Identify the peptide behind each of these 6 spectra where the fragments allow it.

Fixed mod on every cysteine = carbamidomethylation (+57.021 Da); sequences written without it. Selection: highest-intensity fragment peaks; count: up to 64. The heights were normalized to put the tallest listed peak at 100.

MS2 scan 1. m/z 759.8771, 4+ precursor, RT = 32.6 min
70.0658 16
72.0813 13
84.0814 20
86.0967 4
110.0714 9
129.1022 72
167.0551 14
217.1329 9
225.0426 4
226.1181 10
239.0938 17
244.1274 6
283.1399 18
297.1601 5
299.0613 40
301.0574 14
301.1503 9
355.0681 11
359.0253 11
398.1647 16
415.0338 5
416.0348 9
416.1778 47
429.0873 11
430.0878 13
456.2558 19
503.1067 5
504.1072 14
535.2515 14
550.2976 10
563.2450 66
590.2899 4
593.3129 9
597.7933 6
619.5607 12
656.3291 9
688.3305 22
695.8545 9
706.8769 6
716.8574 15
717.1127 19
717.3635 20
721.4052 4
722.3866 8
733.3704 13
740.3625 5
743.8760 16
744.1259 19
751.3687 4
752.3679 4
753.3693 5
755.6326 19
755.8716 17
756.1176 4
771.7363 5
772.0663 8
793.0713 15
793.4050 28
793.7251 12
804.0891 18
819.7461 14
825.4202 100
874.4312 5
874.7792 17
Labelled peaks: 456.26: y4; 593.31: y5; 297.16: y5^2+; 721.41: y6; 688.33: y12^2+; 752.37: y13^2+; 590.29: y15^3+; 793.07: y22^3+; 825.42: y23^3+; 874.43: y24^3+; 716.86: y26^4+; 301.15: b3; 416.18: b4; 563.25: b5; 656.33: b19^3+; 743.88: y13-NH3^2+; 283.14: b3-H2O; 398.16: b4-H2O; 535.25: a5; 755.63: p-NH3^4+; 244.13: internal DK; 70.07: imm P; 72.08: imm V; 84.08: imm K-NH3; 110.07: imm H; 717.11: y26^4+ 13C; 717.36: y26^4+ 13C2; 793.41: y22^3+ 13C
ID: GDKDFPPAAAQVAHQKPHASM[Oxidation]DKHPSPR
Est. probability: 0.90
Mods: oxidation on M21

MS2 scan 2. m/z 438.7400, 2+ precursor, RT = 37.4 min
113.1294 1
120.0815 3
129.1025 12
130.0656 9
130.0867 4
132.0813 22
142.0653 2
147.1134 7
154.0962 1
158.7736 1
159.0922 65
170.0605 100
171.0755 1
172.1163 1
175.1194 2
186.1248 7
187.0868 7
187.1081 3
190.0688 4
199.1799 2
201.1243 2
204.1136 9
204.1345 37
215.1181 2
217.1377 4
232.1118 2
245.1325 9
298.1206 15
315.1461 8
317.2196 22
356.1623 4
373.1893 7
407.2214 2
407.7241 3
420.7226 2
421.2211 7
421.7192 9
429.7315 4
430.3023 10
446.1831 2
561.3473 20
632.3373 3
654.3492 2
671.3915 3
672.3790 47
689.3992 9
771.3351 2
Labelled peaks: 147.11: y1; 204.13: y2; 317.22: y3; 430.30: y4; 561.35: y5; 689.40: y6; 315.15: b2; 446.18: b3; 129.10: y1-H2O; 130.09: y1-NH3; 186.12: y2-H2O; 187.11: y2-NH3; 672.38: y6-NH3; 298.12: b2-NH3; 654.35: b5-H2O; 429.73: p-NH3^2+; 217.14: internal ML-CO; 245.13: internal ML; 373.19: internal QML; 159.09: imm W
ID: WQMLIGK at M+1
Est. probability: 0.90
Mods: none

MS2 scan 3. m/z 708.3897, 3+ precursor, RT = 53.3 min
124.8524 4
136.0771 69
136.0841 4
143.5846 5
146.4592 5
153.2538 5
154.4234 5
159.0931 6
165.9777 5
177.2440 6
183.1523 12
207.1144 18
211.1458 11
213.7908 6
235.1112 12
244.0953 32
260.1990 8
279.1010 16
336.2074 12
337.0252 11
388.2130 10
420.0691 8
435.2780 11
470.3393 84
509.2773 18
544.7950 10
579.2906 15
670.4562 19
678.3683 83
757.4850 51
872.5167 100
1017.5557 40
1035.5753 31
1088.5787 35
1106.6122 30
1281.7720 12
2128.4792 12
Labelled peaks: 260.20: y2; 470.34: y4; 670.46: y6; 757.49: y7; 872.52: y8; 1035.58: y9; 1106.61: y10; 244.10: b2; 579.29: b5; 678.37: b6; 388.21: b7^2+; 1017.56: b9; 509.28: b9^2+; 1088.58: b10; 544.80: b10^2+; 183.15: internal PL-CO; 207.11: internal AY-CO; 211.15: internal PL; 235.11: internal AY; 279.10: internal YD; 336.21: internal VVH; 435.28: internal VVHV; 136.08: imm Y
ID: N[Deamidated]QVVHVPLEAYDSSLPLIK
Est. probability: 0.55
Close rivals: NQ[Deamidated]VVHVPLEAYDSSLPLIK, 0.45

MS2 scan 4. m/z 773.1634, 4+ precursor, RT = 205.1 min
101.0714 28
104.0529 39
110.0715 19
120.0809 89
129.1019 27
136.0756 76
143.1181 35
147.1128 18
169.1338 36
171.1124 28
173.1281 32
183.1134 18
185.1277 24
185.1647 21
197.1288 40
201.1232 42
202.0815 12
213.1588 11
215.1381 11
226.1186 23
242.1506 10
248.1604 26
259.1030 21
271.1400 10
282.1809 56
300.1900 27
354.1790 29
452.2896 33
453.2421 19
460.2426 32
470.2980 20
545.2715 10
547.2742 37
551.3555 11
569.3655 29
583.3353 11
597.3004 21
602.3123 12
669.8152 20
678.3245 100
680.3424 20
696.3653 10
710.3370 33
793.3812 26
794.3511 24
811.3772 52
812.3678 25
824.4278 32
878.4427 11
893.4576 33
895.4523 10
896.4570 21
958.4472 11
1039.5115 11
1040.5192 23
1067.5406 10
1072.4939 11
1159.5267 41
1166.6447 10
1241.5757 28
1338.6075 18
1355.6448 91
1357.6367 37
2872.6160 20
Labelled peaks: 147.11: y1; 248.16: y2; 460.24: y4; 547.27: y5; 710.34: y6; 811.38: y7; 958.45: y8; 1072.49: y9; 1159.53: y10; 1355.64: y12; 678.32: y12^2+; 201.12: b2; 300.19: b3; 470.30: b5; 569.37: b6; 129.10: y1-H2O; 793.38: y7-H2O; 794.35: y7-NH3; 1241.58: y11-NH3; 1338.61: y12-NH3; 669.82: y12-NH3^2+; 183.11: b2-H2O; 282.18: b3-H2O; 452.29: b5-H2O; 551.36: b6-H2O; 173.13: a2; 143.12: internal LG-CO; 169.13: internal VP-CO; 171.11: internal LG; 185.16: internal VL-CO; 197.13: internal VP; 202.08: internal SN; 213.16: internal VL; 226.12: internal PQ; 259.10: internal SNG; 271.14: internal NGV; 354.18: internal PQQ; 453.24: internal PQQV; 545.27: internal PVSNF; 101.07: imm Q; 120.08: imm F; 136.08: imm Y
ID: VTVLGVATAPQQVLSNGVPVSNFTYSPDTK
Est. probability: 0.90
Mods: none

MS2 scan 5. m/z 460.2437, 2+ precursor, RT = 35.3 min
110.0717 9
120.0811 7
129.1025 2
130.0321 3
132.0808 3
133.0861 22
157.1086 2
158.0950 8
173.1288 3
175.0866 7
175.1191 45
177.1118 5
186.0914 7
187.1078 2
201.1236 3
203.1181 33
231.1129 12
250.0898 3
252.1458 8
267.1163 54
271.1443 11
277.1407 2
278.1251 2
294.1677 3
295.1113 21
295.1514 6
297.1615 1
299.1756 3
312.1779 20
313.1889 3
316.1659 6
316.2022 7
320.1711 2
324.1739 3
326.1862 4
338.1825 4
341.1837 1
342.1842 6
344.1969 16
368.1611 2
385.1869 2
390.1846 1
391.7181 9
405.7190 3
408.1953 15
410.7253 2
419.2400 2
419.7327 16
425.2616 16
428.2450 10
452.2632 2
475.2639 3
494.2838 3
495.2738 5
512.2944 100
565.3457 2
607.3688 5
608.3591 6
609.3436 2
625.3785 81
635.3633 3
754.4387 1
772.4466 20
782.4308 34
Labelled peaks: 175.12: y1; 312.18: y2; 425.26: y3; 512.29: y4; 625.38: y5; 313.19: y5^2+; 772.45: y6; 295.11: b2; 408.20: b3; 157.11: y1-H2O; 158.10: y1-NH3; 294.17: y2-H2O; 295.15: y2-NH3; 494.28: y4-H2O; 607.37: y5-H2O; 754.44: y6-H2O; 231.11: b2-CH4SO; 344.20: b3-CH4SO; 390.18: b3-H2O; 267.12: a2; 428.25: p-CH4SO^2+; 173.13: internal LS-CO; 201.12: internal LS; 320.17: internal SIH-H2O; 338.18: internal SIH; 110.07: imm H; 120.08: imm F
ID: M[Oxidation]FLSIHR
Est. probability: 0.99
Mods: oxidation on M1

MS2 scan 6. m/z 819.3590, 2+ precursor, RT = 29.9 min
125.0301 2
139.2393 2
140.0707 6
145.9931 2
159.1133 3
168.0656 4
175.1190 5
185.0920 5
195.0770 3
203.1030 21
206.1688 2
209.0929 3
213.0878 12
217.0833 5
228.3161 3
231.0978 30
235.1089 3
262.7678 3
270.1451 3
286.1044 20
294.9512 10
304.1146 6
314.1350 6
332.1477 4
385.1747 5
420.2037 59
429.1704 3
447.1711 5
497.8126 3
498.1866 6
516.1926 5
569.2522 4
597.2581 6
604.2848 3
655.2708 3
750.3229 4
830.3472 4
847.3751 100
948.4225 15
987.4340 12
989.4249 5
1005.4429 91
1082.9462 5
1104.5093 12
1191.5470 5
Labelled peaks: 175.12: y1; 420.20: y4; 750.32: y7; 847.38: y8; 948.42: y9; 1005.44: y10; 1104.51: y11; 1191.55: y12; 231.10: b2; 332.15: b3; 447.17: b4; 830.35: y8-NH3; 987.43: y10-H2O; 213.09: b2-H2O; 314.14: b3-H2O; 516.19: b5-H2O; 203.10: a2; 217.08: internal TD; 286.10: internal TDS-H2O; 304.11: internal TDS
ID: TETDSVGTPQSN[Deamidated]GGMR
Est. probability: 0.98
Mods: deamidation on N12

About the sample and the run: In terms of species, the sample is from Homo sapiens. Proteins were cut into peptides with trypsin. Precursors were fragmented using HCD.